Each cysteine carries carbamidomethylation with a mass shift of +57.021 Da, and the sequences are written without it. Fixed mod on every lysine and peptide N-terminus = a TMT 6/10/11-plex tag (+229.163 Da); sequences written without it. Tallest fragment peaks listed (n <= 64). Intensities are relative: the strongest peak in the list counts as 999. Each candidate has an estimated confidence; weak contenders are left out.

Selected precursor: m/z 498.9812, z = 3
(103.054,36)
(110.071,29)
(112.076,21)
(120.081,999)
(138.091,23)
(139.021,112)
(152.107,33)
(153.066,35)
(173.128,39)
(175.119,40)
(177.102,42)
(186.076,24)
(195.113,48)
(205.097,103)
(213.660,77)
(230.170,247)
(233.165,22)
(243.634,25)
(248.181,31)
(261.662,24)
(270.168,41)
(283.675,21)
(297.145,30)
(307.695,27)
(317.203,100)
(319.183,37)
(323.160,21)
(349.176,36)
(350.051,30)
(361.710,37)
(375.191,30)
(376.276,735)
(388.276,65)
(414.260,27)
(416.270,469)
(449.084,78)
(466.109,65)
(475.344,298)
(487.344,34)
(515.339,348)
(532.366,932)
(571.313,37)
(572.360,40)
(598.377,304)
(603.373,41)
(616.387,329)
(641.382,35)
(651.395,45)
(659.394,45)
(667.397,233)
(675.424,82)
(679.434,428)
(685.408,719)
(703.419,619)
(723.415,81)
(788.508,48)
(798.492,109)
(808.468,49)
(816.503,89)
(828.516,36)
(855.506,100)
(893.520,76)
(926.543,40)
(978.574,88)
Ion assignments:
  376.276 y1 +K
  475.344 y2 +V
  532.366 y3 +G
  679.434 y4 +F
  317.203 b1 +S
  416.270 b2 +V
  515.339 b3 +V
  616.387 b4 +T
  703.419 b5 +S
  816.503 b6 +I
  598.377 b4-H2O
  685.408 b5-H2O
  798.492 b6-H2O
  388.276 a2
  487.344 a3
  675.424 a5
  788.508 a6
  177.102 internal FG-CO
  205.097 internal FG
  120.081 immonium F
  230.170 whole tag
Best match: SVVTSIFGVK
Match confidence: firm, 99%
Calculated mass: 1493.9223 Da
Explained intensity: 78%
Cleavages seen: 9 of 9
Taxon: Homo sapiens
Observed mass: 1493.922 Da

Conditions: The specimen is from Homo sapiens. Experimental condition: material: esophageal biopsy; multiplexed: Barrett's esophagus, paired adjacent normal and non-Barrett's control biopsies. Digestion enzyme: trypsin. Instrument of acquisition: Q Exactive HF-X. Fragment peaks have been charge-reduced to 1+ wherever their charge could be determined.